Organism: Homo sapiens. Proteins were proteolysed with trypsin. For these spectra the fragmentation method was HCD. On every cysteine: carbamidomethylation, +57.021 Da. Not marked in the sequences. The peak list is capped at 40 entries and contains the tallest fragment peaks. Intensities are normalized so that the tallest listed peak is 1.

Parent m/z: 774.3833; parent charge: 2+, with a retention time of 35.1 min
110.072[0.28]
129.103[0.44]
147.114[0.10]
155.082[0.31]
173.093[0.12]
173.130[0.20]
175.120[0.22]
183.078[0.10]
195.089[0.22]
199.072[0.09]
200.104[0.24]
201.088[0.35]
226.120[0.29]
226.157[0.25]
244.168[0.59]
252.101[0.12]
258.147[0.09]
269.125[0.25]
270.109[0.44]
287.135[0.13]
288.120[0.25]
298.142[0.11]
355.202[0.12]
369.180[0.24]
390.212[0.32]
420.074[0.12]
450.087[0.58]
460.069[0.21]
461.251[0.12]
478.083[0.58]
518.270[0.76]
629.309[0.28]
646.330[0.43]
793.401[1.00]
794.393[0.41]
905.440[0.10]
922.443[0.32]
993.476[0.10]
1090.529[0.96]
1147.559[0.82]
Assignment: AQSLGPAEFQGASQR via the M+1 peak
How sure: possible, 50%
Alternatives: AQ[Deamidated]SLGPAEFQGASQR [possible, 40%]
Either deamidation, or the instrument picked a heavier isotope.
Organism: Homo sapiens
Measured neutral mass: 1546.752 Da (M+1 peak)
Identified fragments under the best match: 175.120 y1+, 390.212 y3+, 461.251 y4+, 518.270 y5+, 646.330 y6+, 793.401 y7+, 922.443 y8+, 993.476 y9+, 1090.529 y10+, 1147.559 y11+, 200.104 b2+, 287.135 b3+, 629.309 y6-NH3+, 183.078 b2-NH3+, 269.125 b3-H2O+, 270.109 b3-NH3+, 155.082 GP internal, 173.093 AE-CO internal, 201.088 AE internal, 226.120 GPA internal, 258.147 SLG internal, 298.142 PAE internal, 355.202 SLGP internal